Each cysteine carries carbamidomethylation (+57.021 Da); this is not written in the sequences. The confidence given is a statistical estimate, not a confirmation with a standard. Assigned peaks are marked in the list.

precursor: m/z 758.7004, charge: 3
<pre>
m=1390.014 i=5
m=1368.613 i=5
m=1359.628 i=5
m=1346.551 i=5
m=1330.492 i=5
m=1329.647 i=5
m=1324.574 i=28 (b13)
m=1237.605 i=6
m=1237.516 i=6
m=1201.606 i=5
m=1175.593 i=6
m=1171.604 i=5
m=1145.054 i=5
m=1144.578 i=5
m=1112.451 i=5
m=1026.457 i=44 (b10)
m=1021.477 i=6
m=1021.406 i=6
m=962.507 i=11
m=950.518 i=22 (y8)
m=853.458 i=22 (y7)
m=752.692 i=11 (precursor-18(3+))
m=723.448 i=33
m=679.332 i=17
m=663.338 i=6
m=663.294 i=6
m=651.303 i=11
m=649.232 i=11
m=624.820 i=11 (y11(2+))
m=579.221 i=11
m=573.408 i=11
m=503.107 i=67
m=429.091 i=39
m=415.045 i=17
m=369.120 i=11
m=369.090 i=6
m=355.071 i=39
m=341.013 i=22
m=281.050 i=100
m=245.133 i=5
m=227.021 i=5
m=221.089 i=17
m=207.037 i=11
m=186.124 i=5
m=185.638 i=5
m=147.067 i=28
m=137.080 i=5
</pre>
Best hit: APYPSHSTGQPNSPPQLQDPR, tentative, 60%
Observed mass: 2273.079 Da

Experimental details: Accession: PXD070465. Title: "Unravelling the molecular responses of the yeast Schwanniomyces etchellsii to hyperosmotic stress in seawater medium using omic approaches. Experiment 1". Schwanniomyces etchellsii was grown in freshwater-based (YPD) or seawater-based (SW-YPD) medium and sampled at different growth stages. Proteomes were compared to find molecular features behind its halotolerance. Sample details: organism: Schwanniomyces etchellsii; strain: CECT 11406; material: yeast cells. Protein cleavage by trypsin. Data acquired on TripleTOF 6600+.